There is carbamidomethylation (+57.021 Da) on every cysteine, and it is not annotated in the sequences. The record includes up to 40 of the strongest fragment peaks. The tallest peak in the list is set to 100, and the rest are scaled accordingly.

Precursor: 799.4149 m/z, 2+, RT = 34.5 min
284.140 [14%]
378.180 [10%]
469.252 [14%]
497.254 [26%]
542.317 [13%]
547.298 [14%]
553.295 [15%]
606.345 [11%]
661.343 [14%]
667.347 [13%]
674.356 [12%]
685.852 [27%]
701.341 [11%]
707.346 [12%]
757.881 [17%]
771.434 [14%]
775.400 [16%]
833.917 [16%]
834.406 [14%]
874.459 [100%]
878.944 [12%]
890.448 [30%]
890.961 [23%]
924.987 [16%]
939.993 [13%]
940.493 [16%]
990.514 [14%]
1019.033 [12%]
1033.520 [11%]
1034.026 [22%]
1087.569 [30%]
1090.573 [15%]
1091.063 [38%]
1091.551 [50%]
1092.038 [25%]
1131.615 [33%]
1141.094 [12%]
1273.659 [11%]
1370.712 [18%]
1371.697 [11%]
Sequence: NLPWGGVPMVPQFR
Posterior probability: 90%
Other contenders: none
Theoretical neutral mass: 1596.8235 Da
Bond coverage: 5 of 13
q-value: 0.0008
Precursor neutral mass: 1596.815 Da
Assigned peaks:
284.140 [14%] unassigned
378.180 [10%] unassigned
469.252 [14%] unassigned
497.254 [26%] int. PWGGV
542.317 [13%] unassigned
547.298 [14%] y4
553.295 [15%] unassigned
606.345 [11%] unassigned
661.343 [14%] unassigned
667.347 [13%] unassigned
674.356 [12%] unassigned
685.852 [27%] y12²⁺
701.341 [11%] unassigned
707.346 [12%] b7-NH3
757.881 [17%] unassigned
771.434 [14%] unassigned
775.400 [16%] unassigned
833.917 [16%] unassigned
834.406 [14%] unassigned
874.459 [100%] y7
878.944 [12%] unassigned
890.448 [30%] unassigned
890.961 [23%] unassigned
924.987 [16%] unassigned
939.993 [13%] unassigned
940.493 [16%] unassigned
990.514 [14%] unassigned
1019.033 [12%] unassigned
1033.520 [11%] b10-H2O
1034.026 [22%] unassigned
1087.569 [30%] y10
1090.573 [15%] unassigned
1091.063 [38%] unassigned
1091.551 [50%] unassigned
1092.038 [25%] unassigned
1131.615 [33%] unassigned
1141.094 [12%] unassigned
1273.659 [11%] y11
1370.712 [18%] y12
1371.697 [11%] unassigned

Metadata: The sample analysed here came from Myxococcus xanthus. Experimental condition: material: cells; treatment: biotin 100 µM and cephalexin 35 µg/ml; time: 4 h; medium: 1% CTT liquid medium; extract: streptavidin enrichment of biotinylated proteins, on-bead tryptic digest. The protease used was trypsin. The mass spectrometer used was Orbitrap Exploris 480, with HCD as the fragmentation method.